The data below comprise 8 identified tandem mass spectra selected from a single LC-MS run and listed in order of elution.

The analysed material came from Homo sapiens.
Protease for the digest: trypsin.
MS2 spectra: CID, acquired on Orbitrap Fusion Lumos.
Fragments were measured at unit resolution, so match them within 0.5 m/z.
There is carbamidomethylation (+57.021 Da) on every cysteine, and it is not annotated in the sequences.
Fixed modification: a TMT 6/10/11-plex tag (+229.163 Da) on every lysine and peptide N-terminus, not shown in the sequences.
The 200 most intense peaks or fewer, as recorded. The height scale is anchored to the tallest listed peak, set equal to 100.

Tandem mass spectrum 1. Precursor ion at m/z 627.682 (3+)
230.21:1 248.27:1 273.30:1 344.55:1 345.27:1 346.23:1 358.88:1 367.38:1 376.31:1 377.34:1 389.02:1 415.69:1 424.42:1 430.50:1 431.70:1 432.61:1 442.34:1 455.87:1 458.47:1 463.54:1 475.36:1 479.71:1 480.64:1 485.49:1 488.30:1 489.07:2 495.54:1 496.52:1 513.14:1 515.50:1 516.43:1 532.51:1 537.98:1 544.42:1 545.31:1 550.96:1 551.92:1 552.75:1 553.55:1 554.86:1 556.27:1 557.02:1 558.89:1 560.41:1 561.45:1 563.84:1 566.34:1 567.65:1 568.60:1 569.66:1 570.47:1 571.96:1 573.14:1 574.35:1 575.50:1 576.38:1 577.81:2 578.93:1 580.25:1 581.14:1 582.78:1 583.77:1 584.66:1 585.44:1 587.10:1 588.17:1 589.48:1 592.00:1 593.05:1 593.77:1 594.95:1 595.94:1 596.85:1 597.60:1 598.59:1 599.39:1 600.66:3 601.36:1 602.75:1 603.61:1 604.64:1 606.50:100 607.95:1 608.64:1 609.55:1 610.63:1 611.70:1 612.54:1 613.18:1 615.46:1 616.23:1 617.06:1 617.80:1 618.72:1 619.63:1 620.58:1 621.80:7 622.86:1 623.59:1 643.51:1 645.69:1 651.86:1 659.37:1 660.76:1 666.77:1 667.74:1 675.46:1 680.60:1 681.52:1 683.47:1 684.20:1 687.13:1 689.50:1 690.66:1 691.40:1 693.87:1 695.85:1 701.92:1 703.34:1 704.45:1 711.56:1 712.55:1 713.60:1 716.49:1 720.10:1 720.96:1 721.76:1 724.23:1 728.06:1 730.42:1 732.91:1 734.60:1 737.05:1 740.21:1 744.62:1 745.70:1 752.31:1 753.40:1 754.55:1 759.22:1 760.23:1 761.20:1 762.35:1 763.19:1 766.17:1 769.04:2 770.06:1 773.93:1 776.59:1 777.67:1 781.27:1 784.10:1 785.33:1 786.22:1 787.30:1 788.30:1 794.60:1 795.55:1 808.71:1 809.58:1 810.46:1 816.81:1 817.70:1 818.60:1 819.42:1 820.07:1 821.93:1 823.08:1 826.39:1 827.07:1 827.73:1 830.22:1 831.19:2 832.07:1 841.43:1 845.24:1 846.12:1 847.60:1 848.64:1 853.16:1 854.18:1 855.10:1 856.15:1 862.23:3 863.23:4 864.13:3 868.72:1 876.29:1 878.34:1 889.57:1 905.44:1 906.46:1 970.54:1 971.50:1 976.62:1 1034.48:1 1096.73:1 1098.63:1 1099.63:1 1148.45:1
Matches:
  DLGNM[Oxidation]EENKK | probable
Ions assigned:
prec-H2O^3+: 621.80

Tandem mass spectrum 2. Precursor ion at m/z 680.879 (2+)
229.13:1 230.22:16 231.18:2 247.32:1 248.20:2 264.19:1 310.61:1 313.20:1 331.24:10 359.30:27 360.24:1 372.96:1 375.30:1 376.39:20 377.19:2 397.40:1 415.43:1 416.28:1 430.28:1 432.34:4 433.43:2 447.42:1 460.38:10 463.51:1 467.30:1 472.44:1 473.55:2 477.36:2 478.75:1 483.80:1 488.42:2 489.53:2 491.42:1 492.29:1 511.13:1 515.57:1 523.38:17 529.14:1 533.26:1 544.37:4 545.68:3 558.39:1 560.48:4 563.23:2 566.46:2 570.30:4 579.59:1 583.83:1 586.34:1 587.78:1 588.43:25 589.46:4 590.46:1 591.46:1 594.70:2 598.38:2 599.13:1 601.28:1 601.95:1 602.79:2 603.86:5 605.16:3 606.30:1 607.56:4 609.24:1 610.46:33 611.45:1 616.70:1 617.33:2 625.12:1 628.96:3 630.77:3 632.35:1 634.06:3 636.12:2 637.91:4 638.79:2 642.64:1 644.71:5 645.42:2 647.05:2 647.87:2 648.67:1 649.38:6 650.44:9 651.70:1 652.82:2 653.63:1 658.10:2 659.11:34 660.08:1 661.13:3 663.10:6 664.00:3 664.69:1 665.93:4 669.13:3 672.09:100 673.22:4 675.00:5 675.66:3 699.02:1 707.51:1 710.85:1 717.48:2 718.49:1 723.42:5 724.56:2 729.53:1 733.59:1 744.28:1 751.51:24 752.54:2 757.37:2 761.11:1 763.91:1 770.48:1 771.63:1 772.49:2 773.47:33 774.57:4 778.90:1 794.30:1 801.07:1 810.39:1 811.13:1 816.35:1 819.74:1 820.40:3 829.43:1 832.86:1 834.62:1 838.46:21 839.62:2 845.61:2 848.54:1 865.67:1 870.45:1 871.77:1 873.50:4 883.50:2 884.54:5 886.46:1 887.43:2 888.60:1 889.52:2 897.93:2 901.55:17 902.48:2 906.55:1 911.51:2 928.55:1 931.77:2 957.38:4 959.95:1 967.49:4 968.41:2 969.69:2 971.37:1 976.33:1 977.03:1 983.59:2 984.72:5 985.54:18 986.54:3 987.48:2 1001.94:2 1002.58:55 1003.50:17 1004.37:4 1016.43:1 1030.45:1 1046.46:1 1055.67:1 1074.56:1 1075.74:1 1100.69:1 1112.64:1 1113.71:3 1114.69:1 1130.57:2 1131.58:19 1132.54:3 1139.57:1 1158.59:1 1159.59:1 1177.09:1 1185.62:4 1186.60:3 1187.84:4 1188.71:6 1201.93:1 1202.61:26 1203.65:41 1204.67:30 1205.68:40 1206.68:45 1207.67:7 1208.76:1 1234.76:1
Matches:
  ETQYSFK | confident
Ions assigned:
y1: 376.39
y2: 523.38
y3: 610.46
y4: 773.47
y5: 901.55
y6: 1002.58
b1: 359.30
b2: 460.38
b3: 588.43
b4: 751.51
b5: 838.46
b6: 985.54
y5-NH3: 884.54
b3-H2O: 570.30
b5-H2O: 820.40
b6-H2O: 967.49
a1: 331.24
a2: 432.34
a3: 560.48
a4: 723.42
prec-H2O^2+: 672.09
b1 isotope: 360.24
b3 isotope: 589.46
y3 isotope: 611.45
b4 isotope: 752.54
y4 isotope: 774.57
b5 isotope: 839.62
y5 isotope: 902.48
b6-H2O isotope: 968.41
b6 isotope: 986.54
y6 isotope: 1003.50

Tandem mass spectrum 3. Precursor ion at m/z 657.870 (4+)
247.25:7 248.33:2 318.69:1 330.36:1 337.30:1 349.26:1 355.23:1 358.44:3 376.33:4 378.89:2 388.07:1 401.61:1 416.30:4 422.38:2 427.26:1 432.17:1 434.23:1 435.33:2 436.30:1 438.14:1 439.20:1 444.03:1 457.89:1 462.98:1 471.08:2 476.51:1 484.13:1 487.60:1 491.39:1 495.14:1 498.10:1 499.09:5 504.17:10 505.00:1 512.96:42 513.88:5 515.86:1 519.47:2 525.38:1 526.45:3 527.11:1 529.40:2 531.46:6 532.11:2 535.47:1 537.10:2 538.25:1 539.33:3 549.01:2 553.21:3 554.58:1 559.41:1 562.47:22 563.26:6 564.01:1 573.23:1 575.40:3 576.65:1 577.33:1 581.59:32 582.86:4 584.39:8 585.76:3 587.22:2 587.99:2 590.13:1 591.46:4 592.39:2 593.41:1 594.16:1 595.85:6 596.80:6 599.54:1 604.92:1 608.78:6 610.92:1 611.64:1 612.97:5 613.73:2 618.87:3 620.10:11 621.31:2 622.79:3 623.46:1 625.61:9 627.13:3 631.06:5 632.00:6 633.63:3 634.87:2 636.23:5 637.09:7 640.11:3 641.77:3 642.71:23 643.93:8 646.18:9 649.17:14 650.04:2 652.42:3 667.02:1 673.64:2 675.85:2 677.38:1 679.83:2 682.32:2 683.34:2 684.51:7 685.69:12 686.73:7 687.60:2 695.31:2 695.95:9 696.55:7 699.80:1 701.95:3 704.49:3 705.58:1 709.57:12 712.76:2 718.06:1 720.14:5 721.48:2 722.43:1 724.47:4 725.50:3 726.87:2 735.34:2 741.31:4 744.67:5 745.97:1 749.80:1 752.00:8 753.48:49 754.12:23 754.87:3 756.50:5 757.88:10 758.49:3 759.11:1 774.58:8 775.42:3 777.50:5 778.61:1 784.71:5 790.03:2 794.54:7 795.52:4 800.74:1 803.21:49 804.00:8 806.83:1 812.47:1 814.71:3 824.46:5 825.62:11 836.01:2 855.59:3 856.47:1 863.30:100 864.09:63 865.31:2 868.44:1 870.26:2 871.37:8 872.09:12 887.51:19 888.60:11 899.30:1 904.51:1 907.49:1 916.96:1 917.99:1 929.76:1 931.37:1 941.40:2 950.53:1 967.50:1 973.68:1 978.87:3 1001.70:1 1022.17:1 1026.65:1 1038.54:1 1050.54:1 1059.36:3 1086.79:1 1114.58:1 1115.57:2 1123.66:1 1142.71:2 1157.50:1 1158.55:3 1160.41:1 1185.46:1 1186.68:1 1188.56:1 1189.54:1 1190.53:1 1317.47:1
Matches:
  QPAFTIHVDEAEKEAQK | confident
Ions assigned:
y1: 376.33
y2: 504.17
y3: 575.40
y4: 704.49
y8^2+: 695.95
y9^2+: 753.48
y10^2+: 803.21
y11^2+: 871.37
y11^3+: 581.59
y16^3+: 757.88
b3: 526.45
b5: 774.58
b6: 887.51
b7^2+: 512.96
b8^2+: 562.47
b9^2+: 620.10
b13^3+: 642.71
b14^3+: 685.69
b16^3+ or y16-H2O^3+: 752.00
y2 isotope: 505.00
y4 isotope: 705.58
b5 isotope: 775.42
b6 isotope: 888.60

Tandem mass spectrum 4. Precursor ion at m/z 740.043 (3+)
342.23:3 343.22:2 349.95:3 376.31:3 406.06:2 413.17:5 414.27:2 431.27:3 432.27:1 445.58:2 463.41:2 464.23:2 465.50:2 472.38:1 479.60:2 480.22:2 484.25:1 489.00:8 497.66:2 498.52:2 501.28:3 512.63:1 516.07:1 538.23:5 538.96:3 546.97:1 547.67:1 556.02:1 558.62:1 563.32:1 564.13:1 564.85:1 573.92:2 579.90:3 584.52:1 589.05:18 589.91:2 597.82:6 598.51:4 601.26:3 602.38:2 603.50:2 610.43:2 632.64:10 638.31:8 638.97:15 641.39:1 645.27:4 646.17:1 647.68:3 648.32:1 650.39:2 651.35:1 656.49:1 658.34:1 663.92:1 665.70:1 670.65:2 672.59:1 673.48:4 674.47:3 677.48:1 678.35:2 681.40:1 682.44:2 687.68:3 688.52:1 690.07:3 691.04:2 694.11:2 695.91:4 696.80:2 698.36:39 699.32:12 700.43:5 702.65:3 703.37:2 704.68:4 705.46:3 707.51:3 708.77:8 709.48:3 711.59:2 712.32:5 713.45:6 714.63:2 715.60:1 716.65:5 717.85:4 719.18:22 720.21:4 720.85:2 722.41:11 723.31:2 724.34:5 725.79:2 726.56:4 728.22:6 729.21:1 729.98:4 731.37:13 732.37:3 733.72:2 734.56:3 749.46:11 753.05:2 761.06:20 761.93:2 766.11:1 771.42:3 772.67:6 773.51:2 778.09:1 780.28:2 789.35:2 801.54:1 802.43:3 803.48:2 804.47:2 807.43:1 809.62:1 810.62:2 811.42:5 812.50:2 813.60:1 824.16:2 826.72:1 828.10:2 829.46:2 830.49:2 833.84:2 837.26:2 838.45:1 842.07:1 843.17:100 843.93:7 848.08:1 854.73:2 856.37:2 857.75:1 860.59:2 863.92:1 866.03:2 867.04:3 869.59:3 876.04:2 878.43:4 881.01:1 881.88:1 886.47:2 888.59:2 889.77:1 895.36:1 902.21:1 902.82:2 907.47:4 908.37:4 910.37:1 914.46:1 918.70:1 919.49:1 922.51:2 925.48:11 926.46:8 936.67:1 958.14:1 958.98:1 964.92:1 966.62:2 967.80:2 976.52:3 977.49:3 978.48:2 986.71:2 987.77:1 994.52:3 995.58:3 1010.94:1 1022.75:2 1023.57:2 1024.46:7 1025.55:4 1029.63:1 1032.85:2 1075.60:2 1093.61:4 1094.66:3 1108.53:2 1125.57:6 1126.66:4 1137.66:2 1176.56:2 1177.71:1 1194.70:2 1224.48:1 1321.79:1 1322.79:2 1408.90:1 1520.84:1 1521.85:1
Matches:
  VGDTASFSVTVNIPHCER | confident
Ions assigned:
y3: 464.23
y4: 601.26
y5: 698.36
y6: 811.42
y7: 925.48
y8: 1024.46
y9: 1125.57
y12^2+: 729.98
b3: 501.28
b5: 673.48
b8: 994.52
b9: 1093.61
b13^2+: 761.06
b10-H2O^2+: 589.05
b11-H2O^2+: 638.31
y5 isotope: 699.32
y6 isotope: 812.50
y7 isotope: 926.46
y8 isotope: 1025.55
b9 isotope: 1094.66
y9 isotope: 1126.66

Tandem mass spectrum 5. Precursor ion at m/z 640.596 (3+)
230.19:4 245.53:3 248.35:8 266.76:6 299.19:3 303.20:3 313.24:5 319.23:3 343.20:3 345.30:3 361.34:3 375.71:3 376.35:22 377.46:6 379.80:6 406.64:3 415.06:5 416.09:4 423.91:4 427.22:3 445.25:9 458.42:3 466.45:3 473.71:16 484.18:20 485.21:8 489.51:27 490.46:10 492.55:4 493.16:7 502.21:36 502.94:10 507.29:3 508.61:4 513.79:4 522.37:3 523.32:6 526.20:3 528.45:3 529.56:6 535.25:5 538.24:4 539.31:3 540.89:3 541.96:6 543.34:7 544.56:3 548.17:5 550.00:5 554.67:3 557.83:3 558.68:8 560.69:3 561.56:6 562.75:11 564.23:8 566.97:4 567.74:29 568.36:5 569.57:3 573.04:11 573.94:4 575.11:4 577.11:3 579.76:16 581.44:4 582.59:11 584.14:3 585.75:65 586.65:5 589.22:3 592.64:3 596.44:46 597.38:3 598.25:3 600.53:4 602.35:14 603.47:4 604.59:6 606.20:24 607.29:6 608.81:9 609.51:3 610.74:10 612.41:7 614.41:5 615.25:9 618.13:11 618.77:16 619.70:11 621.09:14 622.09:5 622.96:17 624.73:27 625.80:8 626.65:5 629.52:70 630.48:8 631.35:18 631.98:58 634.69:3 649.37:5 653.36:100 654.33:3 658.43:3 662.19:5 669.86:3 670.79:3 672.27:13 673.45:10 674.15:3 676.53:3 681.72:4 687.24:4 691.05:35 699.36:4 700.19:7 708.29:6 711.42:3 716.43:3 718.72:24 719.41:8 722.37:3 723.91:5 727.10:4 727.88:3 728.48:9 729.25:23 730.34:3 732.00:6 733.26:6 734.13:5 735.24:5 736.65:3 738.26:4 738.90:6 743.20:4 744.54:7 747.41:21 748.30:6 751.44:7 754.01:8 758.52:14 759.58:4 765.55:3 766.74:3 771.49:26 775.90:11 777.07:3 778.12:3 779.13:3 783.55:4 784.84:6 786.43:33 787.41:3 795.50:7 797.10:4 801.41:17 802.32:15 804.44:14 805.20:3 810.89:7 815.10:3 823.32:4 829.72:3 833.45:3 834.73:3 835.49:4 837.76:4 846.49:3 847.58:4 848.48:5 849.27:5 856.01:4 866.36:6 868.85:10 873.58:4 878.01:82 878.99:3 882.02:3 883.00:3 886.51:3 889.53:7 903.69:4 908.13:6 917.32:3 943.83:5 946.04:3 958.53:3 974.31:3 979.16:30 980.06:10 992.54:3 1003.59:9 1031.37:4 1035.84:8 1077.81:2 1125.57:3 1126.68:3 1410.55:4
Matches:
  DPGMGAMGGMGGGMGGGM[Oxidation]F | probable
Ions assigned:
y4: 427.22
y5: 484.18
y6: 615.25
y7: 672.27
y8: 729.25
y9: 786.43
y10: 917.32
y11: 974.31
y12: 1031.37
b5: 687.24
b6: 758.52
b9: 1003.59
b9^2+: 502.21
b10^2+: 567.74
b11^2+: 596.44
b12^2+: 624.73
b13^2+: 653.36
b14^2+: 718.72
b15^2+: 747.41
b16^2+: 775.90
b17^2+: 804.44
b18^2+: 878.01
b18-H2O^2+: 868.85
a4: 602.35
y5 isotope: 485.21
y8 isotope: 730.34
b6 isotope: 759.58
y9 isotope: 787.41

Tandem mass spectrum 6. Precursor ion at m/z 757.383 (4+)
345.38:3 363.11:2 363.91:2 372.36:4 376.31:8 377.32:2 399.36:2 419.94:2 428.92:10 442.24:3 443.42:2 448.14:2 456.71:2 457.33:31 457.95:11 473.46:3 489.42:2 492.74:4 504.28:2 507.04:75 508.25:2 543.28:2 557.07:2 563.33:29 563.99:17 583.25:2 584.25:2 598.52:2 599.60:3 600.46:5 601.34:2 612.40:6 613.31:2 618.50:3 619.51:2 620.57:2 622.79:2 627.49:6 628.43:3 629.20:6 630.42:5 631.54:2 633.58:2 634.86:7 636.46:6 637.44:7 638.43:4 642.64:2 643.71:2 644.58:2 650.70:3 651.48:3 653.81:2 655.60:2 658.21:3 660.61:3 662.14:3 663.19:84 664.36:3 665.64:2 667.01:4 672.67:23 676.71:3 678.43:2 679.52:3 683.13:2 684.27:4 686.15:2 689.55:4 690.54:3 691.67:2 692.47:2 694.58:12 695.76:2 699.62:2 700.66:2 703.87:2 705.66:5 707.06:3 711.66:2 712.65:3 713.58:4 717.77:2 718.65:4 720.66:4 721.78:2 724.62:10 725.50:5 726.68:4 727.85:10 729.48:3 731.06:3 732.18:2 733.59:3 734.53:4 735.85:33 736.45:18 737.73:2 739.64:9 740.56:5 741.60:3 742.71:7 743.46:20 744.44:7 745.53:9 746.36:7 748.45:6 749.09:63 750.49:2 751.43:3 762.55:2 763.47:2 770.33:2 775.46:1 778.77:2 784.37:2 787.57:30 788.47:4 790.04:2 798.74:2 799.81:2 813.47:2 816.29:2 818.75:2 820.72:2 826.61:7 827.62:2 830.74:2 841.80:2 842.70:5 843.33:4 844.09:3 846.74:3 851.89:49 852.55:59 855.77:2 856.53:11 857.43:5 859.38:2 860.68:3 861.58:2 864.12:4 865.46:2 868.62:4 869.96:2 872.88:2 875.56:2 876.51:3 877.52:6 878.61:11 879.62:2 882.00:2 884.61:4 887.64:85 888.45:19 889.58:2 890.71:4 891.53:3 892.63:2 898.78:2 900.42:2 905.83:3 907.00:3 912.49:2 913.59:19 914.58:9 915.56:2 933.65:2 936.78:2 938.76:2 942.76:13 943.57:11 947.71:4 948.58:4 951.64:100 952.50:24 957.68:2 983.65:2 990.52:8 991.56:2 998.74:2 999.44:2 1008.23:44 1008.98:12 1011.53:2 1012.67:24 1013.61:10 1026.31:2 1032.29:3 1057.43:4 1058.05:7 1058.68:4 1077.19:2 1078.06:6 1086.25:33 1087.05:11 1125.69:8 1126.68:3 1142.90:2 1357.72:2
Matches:
  DPTSLLGVLQAEADSTSEGLEDAVHSR | confident
Ions assigned:
y7: 813.47
y13^2+: 694.58
y15^2+: 787.57
y16^2+: 851.89
y17^2+: 887.64
y18^2+: 951.64
y19^2+: 1008.23
y19^3+: 672.67
y21^2+: 1086.25
y21^3+: 724.62
b2: 442.24
b3: 543.28
b5: 743.46
b6: 856.53
b6^2+: 428.92
b7: 913.59
b8: 1012.67
b8^2+: 507.04
b9: 1125.69
b11^2+: 663.19
y17-H2O^2+: 878.61
b7^2+ or y13-H2O^3+: 457.33
b5 isotope: 744.44
b6 isotope: 857.43
b8 isotope: 1013.61
b9 isotope: 1126.68

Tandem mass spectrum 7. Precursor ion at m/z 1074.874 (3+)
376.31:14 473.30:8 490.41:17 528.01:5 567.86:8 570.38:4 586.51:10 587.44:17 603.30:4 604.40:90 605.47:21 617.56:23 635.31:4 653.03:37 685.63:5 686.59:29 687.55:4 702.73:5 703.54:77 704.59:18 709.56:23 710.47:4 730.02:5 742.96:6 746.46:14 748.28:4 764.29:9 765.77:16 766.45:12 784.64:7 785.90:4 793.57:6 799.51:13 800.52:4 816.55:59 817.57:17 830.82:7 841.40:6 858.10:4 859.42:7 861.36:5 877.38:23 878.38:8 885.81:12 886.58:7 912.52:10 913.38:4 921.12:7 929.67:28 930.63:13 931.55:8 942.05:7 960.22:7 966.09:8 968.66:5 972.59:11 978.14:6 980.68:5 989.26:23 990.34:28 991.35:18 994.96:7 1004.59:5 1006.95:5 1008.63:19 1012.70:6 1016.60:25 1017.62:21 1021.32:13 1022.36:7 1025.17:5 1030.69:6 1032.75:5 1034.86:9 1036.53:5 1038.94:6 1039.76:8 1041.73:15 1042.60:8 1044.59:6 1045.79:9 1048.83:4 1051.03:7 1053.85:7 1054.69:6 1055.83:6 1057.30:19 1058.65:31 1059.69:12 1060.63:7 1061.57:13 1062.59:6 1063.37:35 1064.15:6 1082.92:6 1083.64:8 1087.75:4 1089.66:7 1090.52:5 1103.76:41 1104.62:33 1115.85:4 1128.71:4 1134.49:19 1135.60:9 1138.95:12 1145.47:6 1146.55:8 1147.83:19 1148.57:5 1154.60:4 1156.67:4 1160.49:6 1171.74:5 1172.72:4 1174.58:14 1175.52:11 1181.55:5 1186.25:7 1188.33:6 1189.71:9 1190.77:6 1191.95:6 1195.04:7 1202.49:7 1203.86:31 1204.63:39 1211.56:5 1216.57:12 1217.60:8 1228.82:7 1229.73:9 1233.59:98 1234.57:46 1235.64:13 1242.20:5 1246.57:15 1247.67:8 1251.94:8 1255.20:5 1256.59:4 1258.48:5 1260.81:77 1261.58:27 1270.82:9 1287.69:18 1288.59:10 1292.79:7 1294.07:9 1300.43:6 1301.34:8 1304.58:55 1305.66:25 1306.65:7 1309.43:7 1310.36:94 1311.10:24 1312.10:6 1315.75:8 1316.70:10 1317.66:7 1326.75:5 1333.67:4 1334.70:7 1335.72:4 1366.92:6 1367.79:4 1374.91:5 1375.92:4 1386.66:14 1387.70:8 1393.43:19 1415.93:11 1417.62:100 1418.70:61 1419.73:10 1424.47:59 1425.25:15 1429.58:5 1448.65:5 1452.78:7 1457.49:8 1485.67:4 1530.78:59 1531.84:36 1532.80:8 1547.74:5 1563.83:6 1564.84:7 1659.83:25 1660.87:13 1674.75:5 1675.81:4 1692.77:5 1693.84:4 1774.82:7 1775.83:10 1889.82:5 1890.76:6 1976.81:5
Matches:
  ICQDCDLVALLEDDSGMELLVNNK | confident
Ions assigned:
y1: 376.31
y2: 490.41
y3: 604.40
y4: 703.54
y5: 816.55
y6: 929.67
y7: 1058.65
y8: 1189.71
y9: 1246.57
y10: 1333.67
y12: 1563.83
y13: 1692.77
b4: 746.46
b6: 1021.32
b7: 1134.49
b8: 1233.59
b9: 1304.58
b9^2+: 653.03
b10: 1417.62
b10^2+: 709.56
b11: 1530.78
b12: 1659.83
b13: 1774.82
b14: 1889.82
b15^2+: 989.26
b18^2+: 1147.83
b19^2+: 1203.86
b20^2+: 1260.81
b21^2+: 1310.36
b23^2+: 1424.47
y2-NH3: 473.30
y5-NH3: 799.51
y9-NH3: 1229.73
y10-H2O: 1315.75
y10-NH3: 1316.70
b8-NH3: 1216.57
b16-H2O^2+: 1008.63
y21-H2O^2+ or b9-NH3: 1287.69
y3 isotope: 605.47
y4 isotope: 704.59
y5-NH3 isotope: 800.52
y5 isotope: 817.57
y6 isotope: 930.63
b6 isotope: 1022.36
y7 isotope: 1059.69
b7 isotope: 1135.60
y8 isotope: 1190.77
b8-NH3 isotope: 1217.60
b8 isotope: 1234.57
y9 isotope: 1247.67
b9 isotope: 1305.66
y10-NH3 isotope: 1317.66
b10 isotope: 1418.70
b11 isotope: 1531.84
y12 isotope: 1564.84
b12 isotope: 1660.87
y13 isotope: 1693.84
b14 isotope: 1890.76

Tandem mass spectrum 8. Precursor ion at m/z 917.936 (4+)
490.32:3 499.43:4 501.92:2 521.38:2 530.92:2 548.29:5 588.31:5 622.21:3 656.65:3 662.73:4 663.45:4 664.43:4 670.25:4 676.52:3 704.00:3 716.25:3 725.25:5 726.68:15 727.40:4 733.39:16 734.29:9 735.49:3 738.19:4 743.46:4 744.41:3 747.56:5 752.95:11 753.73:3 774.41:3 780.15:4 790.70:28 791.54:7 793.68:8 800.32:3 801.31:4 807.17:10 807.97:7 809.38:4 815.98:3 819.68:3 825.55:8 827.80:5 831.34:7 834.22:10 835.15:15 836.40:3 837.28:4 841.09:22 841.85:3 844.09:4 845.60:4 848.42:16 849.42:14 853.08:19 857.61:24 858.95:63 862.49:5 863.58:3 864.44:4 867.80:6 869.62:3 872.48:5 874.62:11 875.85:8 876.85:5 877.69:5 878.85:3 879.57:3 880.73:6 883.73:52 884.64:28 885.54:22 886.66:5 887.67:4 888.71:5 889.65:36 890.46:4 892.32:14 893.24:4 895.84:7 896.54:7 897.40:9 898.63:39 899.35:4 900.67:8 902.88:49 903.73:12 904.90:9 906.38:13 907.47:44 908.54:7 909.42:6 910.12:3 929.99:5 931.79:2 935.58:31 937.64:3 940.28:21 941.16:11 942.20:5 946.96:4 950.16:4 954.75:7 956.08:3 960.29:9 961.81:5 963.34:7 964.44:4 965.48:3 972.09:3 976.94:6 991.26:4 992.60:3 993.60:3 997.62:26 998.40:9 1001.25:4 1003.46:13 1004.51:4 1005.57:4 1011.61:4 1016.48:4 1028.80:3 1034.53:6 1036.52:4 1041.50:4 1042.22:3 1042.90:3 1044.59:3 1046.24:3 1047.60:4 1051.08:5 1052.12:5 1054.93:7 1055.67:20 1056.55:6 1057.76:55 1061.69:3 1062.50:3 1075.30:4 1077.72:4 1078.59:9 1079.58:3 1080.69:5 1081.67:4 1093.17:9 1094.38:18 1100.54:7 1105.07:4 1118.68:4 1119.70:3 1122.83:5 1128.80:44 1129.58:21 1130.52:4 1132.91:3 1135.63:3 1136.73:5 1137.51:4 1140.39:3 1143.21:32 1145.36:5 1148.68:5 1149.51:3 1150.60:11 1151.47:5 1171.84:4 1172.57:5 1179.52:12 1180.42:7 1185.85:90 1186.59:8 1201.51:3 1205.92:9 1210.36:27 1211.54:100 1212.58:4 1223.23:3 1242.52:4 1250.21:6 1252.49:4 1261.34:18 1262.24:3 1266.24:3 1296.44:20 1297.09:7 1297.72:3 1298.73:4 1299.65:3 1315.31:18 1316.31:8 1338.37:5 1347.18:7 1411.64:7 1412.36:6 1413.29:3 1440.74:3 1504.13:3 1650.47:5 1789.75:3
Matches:
  AEERPTFDYLQSVLDDFYTATEGQYQQQP | confident
Ions assigned:
y7: 848.42
y9: 1078.59
b10^2+: 726.68
b11^2+: 790.70
b12^2+: 834.22
b13^2+: 883.73
b14^2+: 940.28
b15^2+: 997.62
b17^2+: 1128.80
b18^2+: 1210.36
b20^2+: 1296.44
y9 isotope: 1079.58